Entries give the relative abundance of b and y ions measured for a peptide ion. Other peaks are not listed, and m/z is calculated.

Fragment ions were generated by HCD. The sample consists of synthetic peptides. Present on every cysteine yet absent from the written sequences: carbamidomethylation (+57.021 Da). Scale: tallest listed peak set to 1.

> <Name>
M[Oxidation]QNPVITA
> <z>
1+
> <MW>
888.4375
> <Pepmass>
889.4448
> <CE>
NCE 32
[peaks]
191.103=0.030 "y2"
276.101=0.700 "b2"
304.187=0.070 "y3"
390.144=1.000 "b3"
487.197=0.150 "b4"
500.308=0.260 "y5"
586.265=0.430 "b5"
614.351=0.020 "y6"
699.349=0.140 "b6"
800.397=0.040 "b7"

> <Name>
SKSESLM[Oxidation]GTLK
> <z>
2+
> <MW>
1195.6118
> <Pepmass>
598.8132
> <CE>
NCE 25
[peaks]
147.113=0.080 "y1"
216.134=0.610 "b2"
260.197=0.040 "y2"
303.166=0.070 "b3"
418.266=0.060 "y4"
432.209=0.070 "b4"
519.241=0.020 "b5"
555.297=0.130 "y10++"
565.301=0.060 "y5"
632.325=0.030 "b6"
678.385=0.050 "y6"
765.417=0.180 "y7"
779.360=0.030 "b7"
894.460=0.150 "y8"
937.430=0.030 "b9"
981.492=1.000 "y9"
1050.514=0.060 "b10"

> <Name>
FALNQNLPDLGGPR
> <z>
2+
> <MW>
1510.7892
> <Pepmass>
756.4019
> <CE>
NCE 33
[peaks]
175.119=0.010 "y1"
219.113=0.320 "b2"
272.172=0.020 "y2"
329.193=0.050 "y3"
332.197=0.060 "b3"
356.193=0.080 "y7++"
386.215=0.120 "y4"
446.240=0.060 "b4"
499.299=0.320 "y5"
574.298=0.040 "b5"
614.326=0.050 "y6"
688.341=0.020 "b6"
711.378=1.000 "y7"
801.425=0.030 "b7"
824.462=0.240 "y8"
938.505=0.330 "y9"
1066.564=0.150 "y10"
1180.607=0.190 "y11"
1293.691=0.040 "y12"

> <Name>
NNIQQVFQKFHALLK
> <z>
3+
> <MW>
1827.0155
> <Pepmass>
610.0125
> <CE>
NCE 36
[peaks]
147.113=0.593 "y1"
187.144=0.093 "y3++"
229.093=1.000 "b2"
260.197=0.426 "y2"
342.177=0.259 "b3"
373.281=0.093 "y3"
444.318=0.074 "y4"
566.337=0.278 "y9++"
581.377=0.204 "y5"
615.872=0.111 "y10++"
679.901=0.111 "y11++"
728.445=0.352 "y6"
743.930=0.111 "y12++"
800.472=0.111 "y13++"
856.540=0.352 "y7"
1131.667=0.389 "y9"
1230.736=0.111 "y10"

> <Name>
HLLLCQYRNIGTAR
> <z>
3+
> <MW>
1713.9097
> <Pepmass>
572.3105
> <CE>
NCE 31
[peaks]
175.119=0.054 "y1"
251.150=0.365 "b2"
364.234=0.043 "b3"
404.225=0.032 "y4"
477.318=0.021 "b4"
517.309=0.011 "y5"
539.791=0.011 "y9++"
619.807=0.086 "y10++"
631.352=0.021 "y6"
676.349=0.204 "y11++"
732.891=1.000 "y12++"
789.433=0.473 "y13++"

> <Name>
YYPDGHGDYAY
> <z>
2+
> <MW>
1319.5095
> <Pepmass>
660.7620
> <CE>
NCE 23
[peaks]
182.081=0.180 "y1"
253.118=0.060 "y2"
327.134=0.290 "b2"
497.699=0.730 "y9++"
534.707=0.010 "b9++"
570.225=0.050 "b10++"
579.230=0.090 "y10++"
782.310=0.030 "y7"
897.337=0.020 "y8"
905.342=0.020 "b8"
994.390=1.000 "y9"
1068.406=0.050 "b9"
1139.443=0.110 "b10"
1157.453=0.020 "y10"

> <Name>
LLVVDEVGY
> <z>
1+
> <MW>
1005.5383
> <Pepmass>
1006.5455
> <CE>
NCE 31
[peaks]
182.081=0.050 "y1"
227.175=1.000 "b2"
239.103=0.050 "y2"
326.244=0.940 "b3"
338.171=0.090 "y3"
425.312=0.150 "b4"
540.339=0.150 "b5"
669.382=0.330 "b6"
768.450=0.030 "b7"

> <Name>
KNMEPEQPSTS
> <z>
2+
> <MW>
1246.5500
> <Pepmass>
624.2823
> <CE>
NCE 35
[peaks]
106.050=0.206 "y1"
207.098=0.289 "y2"
365.165=0.175 "b6++"
391.182=0.959 "y4"
503.228=0.525 "b4"
519.241=0.144 "y5"
729.324=0.351 "b6"
745.336=0.268 "y7"
857.382=1.000 "b7"

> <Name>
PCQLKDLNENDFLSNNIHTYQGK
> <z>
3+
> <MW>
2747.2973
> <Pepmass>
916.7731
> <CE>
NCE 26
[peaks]
204.134=0.333 "y2"
332.193=0.111 "y3"
386.149=0.111 "b3"
499.233=0.444 "b4"
581.286=0.222 "y10++"
596.304=0.222 "y5"
664.301=0.778 "b11++"
711.362=0.444 "y12++"
733.363=0.667 "y6"
737.835=0.556 "b12++"
794.377=0.111 "b13++"
951.936=0.111 "b16++"
960.490=0.111 "y8"
1003.982=0.222 "y17++"
1061.495=0.111 "y18++"
1074.533=0.333 "y9"
1077.008=0.333 "b18++"
1125.543=0.444 "y19++"
1161.565=1.000 "y10"
1182.085=0.111 "y20++"
1274.649=0.222 "y11"

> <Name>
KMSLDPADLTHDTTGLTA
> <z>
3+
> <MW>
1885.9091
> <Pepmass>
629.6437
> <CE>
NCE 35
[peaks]
191.103=1.000 "y2"
260.143=0.110 "b2"
336.673=0.030 "b6++"
347.175=0.040 "b3"
460.259=0.060 "b4"
536.771=0.010 "b10++"
563.304=0.040 "y6"
575.286=0.490 "b5"
605.300=0.050 "b11++"
662.814=0.230 "b12++"
672.339=0.020 "b6"
678.330=0.010 "y7"
713.338=0.110 "b13++"
714.336=0.030 "y14++"
743.376=0.050 "b7"
763.861=0.040 "b14++"
792.372=0.420 "b15++"
848.914=0.080 "b16++"
858.403=0.120 "b8"
971.487=0.040 "b9"
1072.534=0.060 "b10"
1209.593=0.030 "b11"
1324.620=0.030 "b12"

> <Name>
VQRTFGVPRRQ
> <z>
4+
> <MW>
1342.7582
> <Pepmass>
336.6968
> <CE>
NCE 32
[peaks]
147.076=0.020 "y1"
278.669=0.050 "y4++"
303.178=0.040 "y2"
356.714=0.210 "y6++"
372.884=1.000 "y9+++"
384.235=0.020 "b3"
415.571=0.880 "y10+++"
430.248=0.170 "y7++"
443.251=0.020 "b8++"
480.772=0.260 "y8++"
521.301=0.010 "b9++"
558.823=0.020 "y9++"
689.373=0.050 "b6"

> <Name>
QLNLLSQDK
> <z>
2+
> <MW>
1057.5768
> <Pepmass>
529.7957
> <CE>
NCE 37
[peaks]
147.113=0.230 "y1"
242.150=0.160 "b2"
262.140=0.520 "y2"
356.193=0.070 "b3"
390.198=0.140 "y3"
469.277=0.010 "b4"
477.230=1.000 "y4"
590.314=0.570 "y5"
703.398=0.210 "y6"
817.441=0.340 "y7"
930.525=0.050 "y8"